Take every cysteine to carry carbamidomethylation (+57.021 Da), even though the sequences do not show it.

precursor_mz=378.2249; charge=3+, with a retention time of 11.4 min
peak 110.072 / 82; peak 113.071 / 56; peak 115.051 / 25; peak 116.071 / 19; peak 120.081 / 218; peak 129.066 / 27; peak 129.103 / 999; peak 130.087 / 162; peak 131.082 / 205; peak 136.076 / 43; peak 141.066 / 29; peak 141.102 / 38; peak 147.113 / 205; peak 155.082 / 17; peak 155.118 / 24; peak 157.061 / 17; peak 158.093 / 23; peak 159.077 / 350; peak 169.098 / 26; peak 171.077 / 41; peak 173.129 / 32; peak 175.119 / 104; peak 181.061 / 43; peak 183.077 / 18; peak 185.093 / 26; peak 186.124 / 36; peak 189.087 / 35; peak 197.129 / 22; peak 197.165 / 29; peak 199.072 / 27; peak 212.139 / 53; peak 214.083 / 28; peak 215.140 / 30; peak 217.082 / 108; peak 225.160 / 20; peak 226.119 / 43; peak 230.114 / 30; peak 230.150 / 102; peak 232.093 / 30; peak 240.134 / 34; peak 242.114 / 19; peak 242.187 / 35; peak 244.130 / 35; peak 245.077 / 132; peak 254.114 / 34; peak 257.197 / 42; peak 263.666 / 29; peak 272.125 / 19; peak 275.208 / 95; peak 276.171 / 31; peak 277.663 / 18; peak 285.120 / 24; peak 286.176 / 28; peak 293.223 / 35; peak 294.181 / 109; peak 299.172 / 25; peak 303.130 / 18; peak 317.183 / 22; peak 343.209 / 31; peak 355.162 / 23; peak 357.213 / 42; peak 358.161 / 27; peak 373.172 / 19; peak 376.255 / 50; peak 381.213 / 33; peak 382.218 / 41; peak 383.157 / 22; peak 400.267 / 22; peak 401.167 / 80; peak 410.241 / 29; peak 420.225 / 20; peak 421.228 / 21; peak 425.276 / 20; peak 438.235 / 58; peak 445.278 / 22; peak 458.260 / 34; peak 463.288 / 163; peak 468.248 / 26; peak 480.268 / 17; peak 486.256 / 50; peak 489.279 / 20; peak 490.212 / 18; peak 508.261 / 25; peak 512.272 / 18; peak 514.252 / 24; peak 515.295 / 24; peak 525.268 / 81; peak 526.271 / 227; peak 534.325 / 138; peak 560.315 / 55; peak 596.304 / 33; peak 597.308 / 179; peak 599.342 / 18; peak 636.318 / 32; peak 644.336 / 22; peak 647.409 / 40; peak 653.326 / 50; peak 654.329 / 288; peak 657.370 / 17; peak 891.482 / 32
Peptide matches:
* LKDELASTKK (very high)
Mods: none; Mass error: +2.6 ppm; Protein match: B-cell receptor-associated protein 31 (Bcap31, Q61335)
Labelled peaks: 129.103 = y1-18 | 130.087 = y1-17 | 147.113 = y1 | 225.160 = b2-17 | 242.187 = b2 | 257.197 = y2-18 | 275.208 = y2 | 357.213 = b3 | 376.255 = y3 | 445.278 = y4-18 | 458.260 = a4 | 463.288 = y4 | 468.248 = b4-18 | 486.256 = b4 | 534.325 = y5 | 599.342 = b5 | 647.409 = y6 | 891.482 = y8

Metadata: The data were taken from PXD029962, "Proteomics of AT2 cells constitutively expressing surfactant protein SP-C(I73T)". Sample origin: Mus musculus. The sample: strain: C57BL/6J; material: isolated lung alveolar type 2 cells; genotype: Sftpc I73T knock-in (I73T/CreERT). Digested with trypsin. Fragment spectra were generated by HCD and measured on Q Exactive HF.